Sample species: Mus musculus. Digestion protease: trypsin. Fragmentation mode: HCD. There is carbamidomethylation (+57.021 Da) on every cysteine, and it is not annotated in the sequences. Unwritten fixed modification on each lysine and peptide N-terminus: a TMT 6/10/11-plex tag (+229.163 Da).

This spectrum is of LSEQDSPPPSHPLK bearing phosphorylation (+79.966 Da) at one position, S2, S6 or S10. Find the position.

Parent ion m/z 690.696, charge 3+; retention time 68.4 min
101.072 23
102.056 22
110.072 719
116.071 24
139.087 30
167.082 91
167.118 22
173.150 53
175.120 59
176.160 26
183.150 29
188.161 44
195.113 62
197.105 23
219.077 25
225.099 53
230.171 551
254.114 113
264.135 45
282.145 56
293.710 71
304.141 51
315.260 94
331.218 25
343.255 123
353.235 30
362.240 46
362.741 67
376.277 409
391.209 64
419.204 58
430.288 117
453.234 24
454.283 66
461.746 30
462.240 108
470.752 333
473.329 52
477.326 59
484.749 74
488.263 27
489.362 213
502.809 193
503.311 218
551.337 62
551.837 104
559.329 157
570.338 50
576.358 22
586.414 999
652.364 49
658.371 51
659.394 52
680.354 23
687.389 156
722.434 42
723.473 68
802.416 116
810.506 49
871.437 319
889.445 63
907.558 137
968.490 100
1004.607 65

There is a fit between b2 at 430.288, b3 at 559.329 and b4 at 687.389 and S6, and none between b2 at 430.288, b3 at 559.329 and b4 at 687.389 and S2. There is a fit between y6^2 at 454.283, y7^2 at 502.809 and y6 at 907.558 and S6, and none between y6^2 at 454.283, y7^2 at 502.809 and y6 at 907.558 and S10. S6 carries the modification: LSEQDS(ph)PPPSHPLK.

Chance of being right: 0.99
Assignments: 101.072 = imm(Q) | 102.056 = imm(E) | 110.072 = imm(H) | 167.118 = int(PP-28) | 195.113 = int(PP) | 197.105 = int(SH-28) | 225.099 = int(SH) | 230.171 = tag ion | 264.135 = int(PPS-18) | 282.145 = int(PPS) | 293.710 = y3^2 | 315.260 = a1 | 343.255 = b1 | 362.240 = y4^2 | 376.277 = y1 | 419.204 = int(PPSH) | 430.288 = b2 | 454.283 = y6^2 | 489.362 = y2 | 502.809 = y7^2 | 503.311 = y7^2 isotope | 551.337 = y8^2 | 559.329 = b3 | 586.414 = y3 | 659.394 = a4 | 687.389 = b4 | 723.473 = y4 | 802.416 = b5 | 810.506 = y5 | 871.437 = b6-98 | 907.558 = y6 | 968.490 = b7-98 | 1004.607 = y7